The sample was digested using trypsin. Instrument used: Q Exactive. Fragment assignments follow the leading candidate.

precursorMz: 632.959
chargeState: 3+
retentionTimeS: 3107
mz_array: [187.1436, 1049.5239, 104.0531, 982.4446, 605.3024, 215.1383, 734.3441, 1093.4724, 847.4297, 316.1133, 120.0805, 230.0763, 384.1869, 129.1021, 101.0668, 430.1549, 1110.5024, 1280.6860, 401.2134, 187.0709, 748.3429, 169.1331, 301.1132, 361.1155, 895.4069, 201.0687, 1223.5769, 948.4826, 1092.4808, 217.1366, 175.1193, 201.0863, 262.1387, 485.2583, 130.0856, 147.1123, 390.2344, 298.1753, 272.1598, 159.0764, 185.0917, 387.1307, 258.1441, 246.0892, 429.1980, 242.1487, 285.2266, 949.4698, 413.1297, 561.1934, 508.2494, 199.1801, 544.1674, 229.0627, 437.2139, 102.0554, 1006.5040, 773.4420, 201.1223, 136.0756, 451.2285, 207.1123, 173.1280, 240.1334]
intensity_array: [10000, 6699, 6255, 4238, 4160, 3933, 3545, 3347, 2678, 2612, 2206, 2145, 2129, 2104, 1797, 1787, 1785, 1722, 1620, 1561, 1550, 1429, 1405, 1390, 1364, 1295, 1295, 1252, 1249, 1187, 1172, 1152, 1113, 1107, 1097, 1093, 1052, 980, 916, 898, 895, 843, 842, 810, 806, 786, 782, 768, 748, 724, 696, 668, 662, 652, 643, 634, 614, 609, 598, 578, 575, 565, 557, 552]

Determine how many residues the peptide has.
16 residues.

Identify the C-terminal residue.
Residue: lysine (K).

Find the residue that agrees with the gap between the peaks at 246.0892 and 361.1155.
Measured gap 115.0263 versus residue mass 115.0269: a match to aspartate (D).

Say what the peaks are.
y1 = 147.1123, y2 = 262.1387, y3 = 390.2344, y6 = 748.3429, y7 = 895.4069, y8 = 982.4446, y9 = 1110.5024, y10 = 1223.5769, b2 = 246.0892, b3 = 361.1155, b5 = 561.1934, y1-H2O = 129.1021, y1-NH3 = 130.0856, y9-H2O = 1092.4808, y9-NH3 = 1093.4724, b2-NH3 = 229.0627, b5-NH3 = 544.1674, internal NDA = 301.1132, internal DAE = 316.1133, internal DAEI = 429.1980, internal NDAE = 430.1549, imm. E = 102.0554, imm. M = 104.0531, imm. F = 120.0805

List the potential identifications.
MNDAEIIQSFDNEKDK
Probability correct: 99%
Likely interfering peptide: TITTLEGFPER [z=2] - y1 = 175.1193, b2 = 215.1383, y3 = 401.2134, y5 = 605.3024, y6 = 734.3441, y7 = 847.4297, y9 = 1049.5239